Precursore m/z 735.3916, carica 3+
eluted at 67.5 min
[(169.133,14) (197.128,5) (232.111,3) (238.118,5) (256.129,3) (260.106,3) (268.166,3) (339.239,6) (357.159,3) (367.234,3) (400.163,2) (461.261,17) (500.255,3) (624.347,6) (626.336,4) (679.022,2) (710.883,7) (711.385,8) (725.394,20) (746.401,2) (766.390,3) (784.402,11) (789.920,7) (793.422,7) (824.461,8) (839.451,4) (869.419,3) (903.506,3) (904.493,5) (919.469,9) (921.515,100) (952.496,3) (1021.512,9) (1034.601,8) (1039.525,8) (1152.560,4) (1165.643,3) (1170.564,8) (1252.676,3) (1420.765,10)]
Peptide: LGPVC[+57.0215]VSAPASMLPVTSSRFK
Certainty: 0.99
Calculated monoisotopic mass: 2203.1493 Da | Intensity explained: 96% | Cleavages seen: 13 of 20 | Protein match: PR domain zinc finger protein 2 (PRDM2, Q13029) | Residues: 714-734 | Species: Homo sapiens | Measured neutral mass: 2203.153 Da | Order not fixed by the main ion series: L1-P3, P9-A10, S17-K21
Assignments: 624.35 y(5) | 725.39 y(6) | 824.46 y(7) | 921.52 y(8) | 461.26 y(8)++ | 1034.60 y(9) | 1165.64 y(10) | 1252.68 y(11) | 1420.77 y(13) | 710.88 y(13)++ | 746.40 y(14)++ | 789.92 y(15)++ | 839.45 y(16)++ | 919.47 y(17)++ | 268.17 b(3) | 367.23 b(4) | 626.34 b(6) | 784.40 b(8) | 952.50 b(10) | 1039.53 b(11) | 1170.56 b(12) | 903.51 y(8)-H2O | 904.49 y(8)-NH3 | 766.39 b(8)-H2O | 1021.51 b(11)-H2O | 1152.56 b(12)-H2O | 339.24 a(4) | 169.13 int(PV-CO) | 197.13 int(PV) | 232.11 int(VC[+57.0215]-CO) | 238.12 int(SAP-H2O) | 256.13 int(SAP) | 260.11 int(VC[+57.0215]) | 357.16 int(PVC[+57.0215]) | 500.26 int(PASML) | 711.39 y(13)++ isotope

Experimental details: The sample was taken from Homo sapiens. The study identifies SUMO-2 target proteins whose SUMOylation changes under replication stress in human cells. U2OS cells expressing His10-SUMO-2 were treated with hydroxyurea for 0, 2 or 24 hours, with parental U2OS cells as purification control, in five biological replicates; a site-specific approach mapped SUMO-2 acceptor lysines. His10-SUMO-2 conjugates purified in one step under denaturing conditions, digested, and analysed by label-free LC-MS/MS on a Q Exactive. Experimental condition: strain: U2OS; treatment: hydroxyurea; time: 24 h; extract: His10-SUMO-2 conjugate purification (denaturing). Proteolysis: trypsin. The fragments were produced by HCD.